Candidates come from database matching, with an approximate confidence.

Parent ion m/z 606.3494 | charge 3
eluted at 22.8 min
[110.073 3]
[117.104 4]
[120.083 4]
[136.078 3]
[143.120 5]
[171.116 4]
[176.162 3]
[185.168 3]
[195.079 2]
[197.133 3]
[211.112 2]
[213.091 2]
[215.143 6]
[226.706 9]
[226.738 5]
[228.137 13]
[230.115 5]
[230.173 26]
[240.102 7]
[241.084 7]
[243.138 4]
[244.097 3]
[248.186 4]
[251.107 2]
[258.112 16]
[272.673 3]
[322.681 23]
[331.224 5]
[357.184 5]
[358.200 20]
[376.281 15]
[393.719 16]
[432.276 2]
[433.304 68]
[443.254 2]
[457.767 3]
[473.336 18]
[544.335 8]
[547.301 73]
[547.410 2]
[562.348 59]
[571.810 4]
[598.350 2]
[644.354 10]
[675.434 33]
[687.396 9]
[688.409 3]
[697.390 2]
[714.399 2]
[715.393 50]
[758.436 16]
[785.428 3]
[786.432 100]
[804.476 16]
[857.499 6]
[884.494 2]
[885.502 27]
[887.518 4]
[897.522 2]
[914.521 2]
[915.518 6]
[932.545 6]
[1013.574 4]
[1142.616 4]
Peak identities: 376.281: y1; 433.304: y2; 562.348: y3; 675.434: y4; 804.476: y5; 932.545: y6; 331.224: b1; 432.276: b2; 547.301: b3; 644.354: b4; 715.393: b5; 786.432: b6; 885.502: b7; 1142.616: b9; 544.335: y3-H2O; 272.673: y3-H2O++; 914.521: y6-H2O; 915.518: y6-NH3; 457.767: y6-H2O++; 697.390: b5-H2O; 687.396: a5; 758.436: a6; 857.499: a7; 143.120: internal AV-CO; 171.116: internal AV; 213.091: internal DP; 215.143: internal EL-CO; 228.137: internal VQ; 230.115: internal QE-CO; 240.102: internal QE-H2O; 243.138: internal EL; 258.112: internal QE; 357.184: internal VQE; 230.173: cleaved tag; 688.409: a5 13C
Top hit: (+229.16)-TTDPAAVQELEGK(+229.16), probability 99%
Elemental formula: C73[13C]8H135N17[15N]2O27
Error: +15.4 ppm
Bonds covered: 12 of 12
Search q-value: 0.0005
Neutral mass: 1816.026 Da
Peptide ends: one end was not made by the enzyme

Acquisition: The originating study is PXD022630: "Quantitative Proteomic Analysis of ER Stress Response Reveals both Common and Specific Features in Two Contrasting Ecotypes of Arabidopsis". Species: Arabidopsis thaliana. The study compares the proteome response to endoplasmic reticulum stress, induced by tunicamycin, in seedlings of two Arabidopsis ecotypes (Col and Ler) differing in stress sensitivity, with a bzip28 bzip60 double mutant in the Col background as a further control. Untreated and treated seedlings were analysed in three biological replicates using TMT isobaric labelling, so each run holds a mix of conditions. The sample: material: whole seedlings. enzyme=trypsin. MS/MS on Q Exactive, fragmentation by HCD.